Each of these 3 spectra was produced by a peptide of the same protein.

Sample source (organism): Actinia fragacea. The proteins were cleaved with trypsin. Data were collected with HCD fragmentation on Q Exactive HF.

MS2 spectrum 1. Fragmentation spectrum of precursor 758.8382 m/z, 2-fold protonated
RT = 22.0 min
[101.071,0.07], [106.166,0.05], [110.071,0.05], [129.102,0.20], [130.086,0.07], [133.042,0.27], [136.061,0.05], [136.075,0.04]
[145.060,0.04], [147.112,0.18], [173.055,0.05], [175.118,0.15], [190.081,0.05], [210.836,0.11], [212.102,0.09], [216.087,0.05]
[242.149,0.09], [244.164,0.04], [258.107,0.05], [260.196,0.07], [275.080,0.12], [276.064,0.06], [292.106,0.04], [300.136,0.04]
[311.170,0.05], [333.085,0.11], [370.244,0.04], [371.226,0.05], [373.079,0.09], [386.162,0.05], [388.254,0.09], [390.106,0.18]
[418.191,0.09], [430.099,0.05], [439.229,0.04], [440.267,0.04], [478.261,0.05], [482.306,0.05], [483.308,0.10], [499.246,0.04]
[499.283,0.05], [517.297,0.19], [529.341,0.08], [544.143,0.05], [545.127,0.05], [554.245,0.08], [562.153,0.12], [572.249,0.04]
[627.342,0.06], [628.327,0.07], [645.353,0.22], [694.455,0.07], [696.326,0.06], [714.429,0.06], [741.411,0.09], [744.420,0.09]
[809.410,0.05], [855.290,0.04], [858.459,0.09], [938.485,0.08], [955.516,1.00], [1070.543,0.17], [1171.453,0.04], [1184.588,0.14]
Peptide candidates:
  GDC[Carbamidomethyl]NDPNVQEQLK 0.99
Ions assigned:
| m/z | ion |
|---|---|
| 147.112 | y1 |
| 260.196 | y2 |
| 388.254 | y3 |
| 517.297 | y4 |
| 645.353 | y5 |
| 744.420 | y6 |
| 858.459 | y7 |
| 955.516 | y8 |
| 478.261 | y8++ |
| 1070.543 | y9 |
| 1184.588 | y10 |
| 173.055 | b2 |
| 333.085 | b3 |
| 562.153 | b5 |
| 129.102 | y1-H2O |
| 130.086 | y1-NH3 |
| 370.244 | y3-H2O |
| 371.226 | y3-NH3 |
| 499.283 | y4-H2O |
| 627.342 | y5-H2O |
| 628.327 | y5-NH3 |
| 938.485 | y8-NH3 |
| 430.099 | b4-NH3 |
| 544.143 | b5-H2O |
| 545.127 | b5-NH3 |
| 855.290 | b8-NH3 |
| 145.060 | a2 |
| 212.102 | internal PN |
| 242.149 | internal QL |
| 258.107 | internal QE |
| 275.080 | internal C[Carbamidomethyl]N |
| 276.064 | internal DC[Carbamidomethyl] |
| 311.170 | internal PNV |
| 386.162 | internal QEQ |
| 390.106 | internal DC[Carbamidomethyl]N |
| 439.229 | internal PNVQ |
| 499.246 | internal QEQL |
| 696.326 | internal PNVQEQ |
| 101.071 | imm. Q |
| 133.042 | imm. C(cam) |

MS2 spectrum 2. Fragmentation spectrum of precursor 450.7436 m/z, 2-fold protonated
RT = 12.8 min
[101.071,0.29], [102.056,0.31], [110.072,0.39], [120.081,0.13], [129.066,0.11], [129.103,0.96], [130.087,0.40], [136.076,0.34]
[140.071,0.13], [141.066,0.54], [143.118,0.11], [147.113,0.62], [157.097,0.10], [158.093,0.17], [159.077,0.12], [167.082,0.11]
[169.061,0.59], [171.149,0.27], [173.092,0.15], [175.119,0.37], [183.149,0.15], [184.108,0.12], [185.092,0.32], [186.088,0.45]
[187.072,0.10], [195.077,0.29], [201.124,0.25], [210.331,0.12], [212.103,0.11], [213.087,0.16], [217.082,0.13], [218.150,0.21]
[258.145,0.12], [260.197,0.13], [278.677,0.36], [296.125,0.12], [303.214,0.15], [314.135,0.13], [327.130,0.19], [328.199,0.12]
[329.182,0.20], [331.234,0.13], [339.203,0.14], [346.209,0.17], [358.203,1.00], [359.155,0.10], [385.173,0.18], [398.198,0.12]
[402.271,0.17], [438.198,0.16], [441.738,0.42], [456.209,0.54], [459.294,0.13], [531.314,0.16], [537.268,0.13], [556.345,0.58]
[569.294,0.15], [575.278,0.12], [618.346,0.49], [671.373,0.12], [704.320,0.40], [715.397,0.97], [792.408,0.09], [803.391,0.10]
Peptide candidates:
  ANPSEAAIK 0.99
Ions assigned:
| m/z | ion |
|---|---|
| 147.113 | y1 |
| 260.197 | y2 |
| 331.234 | y3 |
| 402.271 | y4 |
| 531.314 | y5 |
| 618.346 | y6 |
| 715.397 | y7 |
| 358.203 | y7++ |
| 186.088 | b2 |
| 129.103 | y1-H2O |
| 130.087 | y1-NH3 |
| 169.061 | b2-NH3 |
| 158.093 | a2 |
| 441.738 | precursor-H2O++ |
| 296.125 | internal PSE-H2O |
| 314.135 | internal PSE |
| 359.155 | internal SEAA |
| 385.173 | internal PSEA |
| 456.209 | internal PSEAA |
| 569.294 | internal PSEAAI |
| 102.056 | imm. E |

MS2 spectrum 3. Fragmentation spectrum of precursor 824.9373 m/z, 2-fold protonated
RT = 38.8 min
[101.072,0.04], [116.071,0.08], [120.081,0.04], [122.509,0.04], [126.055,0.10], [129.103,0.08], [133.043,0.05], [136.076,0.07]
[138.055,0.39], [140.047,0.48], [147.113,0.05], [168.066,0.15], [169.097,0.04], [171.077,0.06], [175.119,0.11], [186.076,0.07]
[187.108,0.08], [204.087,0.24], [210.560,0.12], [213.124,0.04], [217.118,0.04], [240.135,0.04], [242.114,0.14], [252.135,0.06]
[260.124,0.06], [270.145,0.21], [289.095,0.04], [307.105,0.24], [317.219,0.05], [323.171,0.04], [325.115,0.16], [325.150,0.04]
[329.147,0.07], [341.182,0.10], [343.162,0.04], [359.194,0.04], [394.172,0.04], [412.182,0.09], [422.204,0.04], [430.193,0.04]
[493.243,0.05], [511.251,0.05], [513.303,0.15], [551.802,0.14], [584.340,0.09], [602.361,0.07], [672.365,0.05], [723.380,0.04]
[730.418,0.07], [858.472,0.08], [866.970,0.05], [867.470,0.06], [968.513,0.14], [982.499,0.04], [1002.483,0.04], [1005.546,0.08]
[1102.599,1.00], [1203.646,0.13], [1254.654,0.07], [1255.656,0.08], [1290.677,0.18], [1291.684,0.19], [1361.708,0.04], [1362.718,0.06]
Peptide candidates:
  VSTASTPFQQSQVIR 0.99
Ions assigned:
| m/z | ion |
|---|---|
| 175.119 | y1 |
| 602.361 | y5 |
| 730.418 | y6 |
| 858.472 | y7 |
| 1005.546 | y8 |
| 1102.599 | y9 |
| 551.802 | y9++ |
| 1203.646 | y10 |
| 1290.677 | y11 |
| 1361.708 | y12 |
| 187.108 | b2 |
| 359.194 | b4 |
| 723.380 | y13-NH3++ |
| 169.097 | b2-H2O |
| 270.145 | b3-H2O |
| 341.182 | b4-H2O |
| 242.114 | internal STA-H2O |
| 260.124 | internal STA |
| 101.072 | imm. Q |
| 120.081 | imm. F |
| 1291.684 | y11 13C |
| 1362.718 | y12 13C |

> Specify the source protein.
Sushi, von Willebrand factor type A, EGF and pentraxin domain-containing protein 1-like (LOC116298780, A0A6P8ID34, Actinia tenebrosa).